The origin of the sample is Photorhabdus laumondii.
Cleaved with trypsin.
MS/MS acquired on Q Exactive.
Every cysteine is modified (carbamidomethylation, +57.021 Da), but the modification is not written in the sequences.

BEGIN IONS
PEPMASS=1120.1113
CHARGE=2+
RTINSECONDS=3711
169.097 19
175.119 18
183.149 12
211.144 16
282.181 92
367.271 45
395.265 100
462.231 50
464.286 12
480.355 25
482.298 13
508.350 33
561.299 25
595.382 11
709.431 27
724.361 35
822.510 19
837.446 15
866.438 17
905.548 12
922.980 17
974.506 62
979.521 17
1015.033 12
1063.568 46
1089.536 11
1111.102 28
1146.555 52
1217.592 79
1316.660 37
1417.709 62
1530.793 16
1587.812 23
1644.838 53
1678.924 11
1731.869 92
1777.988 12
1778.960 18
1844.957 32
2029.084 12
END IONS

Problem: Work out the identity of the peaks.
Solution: y(1) = 175.119; y(4) = 462.231; y(5) = 561.299; y(6) = 724.361; y(7) = 837.446; y(8) = 974.506; y(9) = 1089.536; y(10) = 1146.555; y(11) = 1217.592; y(12) = 1316.660; y(13) = 1417.709; y(14) = 1530.793; y(15) = 1587.812; y(16) = 1644.838; y(17) = 1731.869; y(17)(2+) = 866.438; y(18) = 1844.957; y(18)(2+) = 922.980; y(19)(2+) = 979.521; y(20) = 2029.084; y(20)(2+) = 1015.033; y(21)(2+) = 1063.568; b(2) = 211.144; b(3) = 282.181; b(4) = 395.265; b(5) = 508.350; b(6) = 595.382; b(8) = 709.431; b(9) = 822.510; b(17) = 1678.924; b(18) = 1777.988; b(10)-H2O = 905.548; a(2) = 183.149; a(4) = 367.271; a(5) = 480.355; parent-H2O(2+) = 1111.102; int(PA) = 169.097; int(PALLS) = 482.298

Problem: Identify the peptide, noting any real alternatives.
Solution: IPALLSGGLTVAGDHLYVGTER - 0.99

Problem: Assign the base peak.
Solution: The peak at m/z 395.265 comes from b(4), that is, the first 4 residues (IPAL), charge 1+.

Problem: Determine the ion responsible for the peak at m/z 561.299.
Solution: The peak at m/z 561.299 belongs to y(5), i.e. the last 5 residues (VGTER), charge 1+.

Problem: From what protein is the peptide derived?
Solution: Outer membrane protein assembly factor BamB (bamB, A0A6L9JJL6), residues 105 to 126.